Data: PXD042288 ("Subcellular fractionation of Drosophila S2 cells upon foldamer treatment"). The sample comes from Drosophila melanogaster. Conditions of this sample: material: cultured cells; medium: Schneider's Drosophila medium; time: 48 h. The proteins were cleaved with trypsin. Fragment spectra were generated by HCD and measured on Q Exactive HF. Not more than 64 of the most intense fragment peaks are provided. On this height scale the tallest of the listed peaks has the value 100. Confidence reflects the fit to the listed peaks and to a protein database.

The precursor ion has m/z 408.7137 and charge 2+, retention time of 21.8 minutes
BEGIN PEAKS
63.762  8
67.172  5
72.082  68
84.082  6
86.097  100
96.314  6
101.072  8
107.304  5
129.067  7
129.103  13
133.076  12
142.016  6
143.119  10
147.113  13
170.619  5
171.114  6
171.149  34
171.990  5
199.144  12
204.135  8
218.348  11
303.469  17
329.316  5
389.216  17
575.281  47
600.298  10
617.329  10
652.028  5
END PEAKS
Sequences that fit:
1) AGLGEGGAGK (0.99)
Molecular formula: C33H57N11O13
Calculated monoisotopic mass: 815.4137 Da
Mass error: -1.1 ppm
Share of listed intensity explained: 51%
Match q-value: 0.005
Protein: Uridine 5'-monophosphate synthase (r-l, Q01637)
Location: 362-371
Residues whose order the peaks leave open: A1-G2, G4-E5, G6-A8
Assigned peaks:
BEGIN PEAKS
63.762  8 [?]
67.172  5 [?]
72.082  68 [?]
84.082  6 [K-NH3 immonium]
86.097  100 [L/I immonium]
96.314  6 [?]
101.072  8 [a2+]
107.304  5 [?]
129.067  7 [b2+]
129.103  13 [y1-H2O+]
133.076  12 [?]
142.016  6 [?]
143.119  10 [internal GL-CO]
147.113  13 [y1+]
170.619  5 [?]
171.114  6 [internal GL]
171.149  34 [?]
171.990  5 [?]
199.144  12 [?]
204.135  8 [y2+]
218.348  11 [?]
303.469  17 [?]
329.316  5 [?]
389.216  17 [y5+]
575.281  47 [y7+]
600.298  10 [?]
617.329  10 [?]
652.028  5 [?]
END PEAKS